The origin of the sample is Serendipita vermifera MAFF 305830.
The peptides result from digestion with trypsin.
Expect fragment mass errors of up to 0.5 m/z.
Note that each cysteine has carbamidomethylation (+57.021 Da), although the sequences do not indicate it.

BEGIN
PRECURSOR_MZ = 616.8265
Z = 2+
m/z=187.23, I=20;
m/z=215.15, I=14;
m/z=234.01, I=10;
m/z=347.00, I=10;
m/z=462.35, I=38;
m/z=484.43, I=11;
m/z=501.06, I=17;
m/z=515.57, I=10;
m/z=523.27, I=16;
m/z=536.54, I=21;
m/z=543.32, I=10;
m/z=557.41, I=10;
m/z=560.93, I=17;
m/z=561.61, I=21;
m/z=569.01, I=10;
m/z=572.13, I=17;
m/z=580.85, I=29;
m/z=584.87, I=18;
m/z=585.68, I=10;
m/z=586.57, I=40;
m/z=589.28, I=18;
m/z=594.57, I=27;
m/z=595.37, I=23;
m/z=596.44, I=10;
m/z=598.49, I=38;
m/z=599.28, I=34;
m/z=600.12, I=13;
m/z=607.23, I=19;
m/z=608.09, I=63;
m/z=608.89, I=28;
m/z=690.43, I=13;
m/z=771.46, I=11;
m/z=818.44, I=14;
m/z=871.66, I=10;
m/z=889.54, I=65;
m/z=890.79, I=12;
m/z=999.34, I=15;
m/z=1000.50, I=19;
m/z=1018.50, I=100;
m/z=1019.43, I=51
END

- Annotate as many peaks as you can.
  234.01: y(2) +SK, 347.00: y(3) +L, 462.35: y(4) +D, 690.43: y(6) +EV, 818.44: y(7) +Q, 889.54: y(8) +A, 1018.50: y(9) +E, 215.15: b(2) +TL, 543.32: b(5) +EAQ, 771.46: b(7) +EV, 999.34: b(9) +DL, 1000.50: y(9)-18, 187.23: a(2), 608.09: parent-18^2, 1019.43: y(9)+i

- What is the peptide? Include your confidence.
  TLEAQEVDLSK (very high, 99%)

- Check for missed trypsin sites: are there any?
  No site was missed.

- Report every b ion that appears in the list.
  b2, b5, b7 and b9.

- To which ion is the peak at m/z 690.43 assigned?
  It is y(6) at m/z 690.43: the last 6 residues (EVDLSK), charge 1+.

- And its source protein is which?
  phosphoglucomutase (alpha-D-glucose-1,6-bisphosphate-dependent) (M408DRAFT_21063, A0A0C3BK44), residues 157 to 167.